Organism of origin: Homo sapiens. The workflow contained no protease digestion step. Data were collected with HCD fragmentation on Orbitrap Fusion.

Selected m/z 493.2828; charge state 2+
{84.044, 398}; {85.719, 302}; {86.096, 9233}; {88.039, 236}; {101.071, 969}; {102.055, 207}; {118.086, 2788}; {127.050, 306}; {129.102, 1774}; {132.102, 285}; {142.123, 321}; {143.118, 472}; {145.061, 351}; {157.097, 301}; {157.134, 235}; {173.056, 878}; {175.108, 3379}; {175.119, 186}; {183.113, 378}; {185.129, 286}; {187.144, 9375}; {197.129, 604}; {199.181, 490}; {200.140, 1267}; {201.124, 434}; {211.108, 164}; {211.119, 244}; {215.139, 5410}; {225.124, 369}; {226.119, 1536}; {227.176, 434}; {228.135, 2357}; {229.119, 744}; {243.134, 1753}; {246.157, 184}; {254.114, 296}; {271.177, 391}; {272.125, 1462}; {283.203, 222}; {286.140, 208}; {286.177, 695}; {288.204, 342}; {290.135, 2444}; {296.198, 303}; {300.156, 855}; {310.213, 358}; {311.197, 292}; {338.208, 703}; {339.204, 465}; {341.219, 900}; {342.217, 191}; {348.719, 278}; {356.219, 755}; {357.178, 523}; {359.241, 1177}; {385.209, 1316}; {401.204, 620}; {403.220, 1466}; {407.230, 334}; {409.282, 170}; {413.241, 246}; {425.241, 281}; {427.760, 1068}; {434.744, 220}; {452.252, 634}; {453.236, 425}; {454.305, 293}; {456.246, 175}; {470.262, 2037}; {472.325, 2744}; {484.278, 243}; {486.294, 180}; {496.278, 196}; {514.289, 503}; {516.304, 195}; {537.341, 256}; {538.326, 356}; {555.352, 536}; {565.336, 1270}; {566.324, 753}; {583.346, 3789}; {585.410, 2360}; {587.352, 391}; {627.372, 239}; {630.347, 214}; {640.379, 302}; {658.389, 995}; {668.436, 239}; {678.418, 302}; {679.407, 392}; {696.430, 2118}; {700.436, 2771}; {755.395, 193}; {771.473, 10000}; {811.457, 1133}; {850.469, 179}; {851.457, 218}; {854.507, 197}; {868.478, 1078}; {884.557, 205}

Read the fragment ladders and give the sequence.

The precursor sits at m/z 493.2828 with charge 2+, so the neutral mass is 984.551 Da.

Series: y; read from: C-terminus; start: water plus a proton (19.018):
y1 118.086: +99.068 = V
y2 175.108: +57.022 = G
y3 290.135: +115.027 = D
y4 403.220: +113.085 = L/I
y5 516.304: +113.084 = L/I
y6 630.347: +114.043 = N
What remains between the final y ion and the whole peptide (MH+)? 355.21 = residues left unassigned

Here is the b series, read from the N-terminus and starting from a proton (1.007):
b2 243.134: +242.127 = a gap that may be E + L/I, or K + N (this step gives no order)
b3 356.219: +113.085 = L/I
b4 470.262: +114.043 = N
b5 583.346: +113.084 = L/I
b6 696.430: +113.084 = L/I
b7 811.457: +115.027 = D
b8 868.478: +57.021 = G
MH+ minus water minus the last b ion: 99.07 = V

Sequence with mass gaps: (242.127 Da)LNLLDGV. L stands for leucine or isoleucine, which have the same mass.

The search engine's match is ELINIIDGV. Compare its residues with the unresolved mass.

The gap of 242.127 is EL, calculated 242.127.
Peptide mass: 984.549 Da (calculated).

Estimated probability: 0.99
Peak assignments: immonium E-H2O at 84.044, immonium L/I at 86.096, immonium D at 88.039, a1 at 102.055, y1 at 118.086, internal DG-CO at 145.061, y2-H2O at 157.097, internal DG at 173.056, y2 at 175.108, internal LI-CO at 199.181, internal IN-CO at 200.140, internal ID-CO at 201.124, a2 at 215.139, b2-H2O at 225.124, internal LI at 227.176, internal IN at 228.135, internal ID at 229.119, b2 at 243.134, y3-H2O at 272.125, internal IDG at 286.140, y3 at 290.135, b3-H2O at 338.208, internal LIN at 341.219, b3 at 356.219, y4-H2O at 385.209, y4 at 403.220, b4-H2O at 452.252, b4-NH3 at 453.236, internal LINI at 454.305, internal NIID at 456.246, b4 at 470.262, parent-H2O++ at 484.278, y5 at 516.304, a5 at 555.352, b5-H2O at 565.336, b5-NH3 at 566.324, b5 at 583.346, y6 at 630.347, a6 at 668.436, b6-H2O at 678.418, b6-NH3 at 679.407, b6 at 696.430, b7 at 811.457, b8-H2O at 850.469, b8-NH3 at 851.457, b8 at 868.478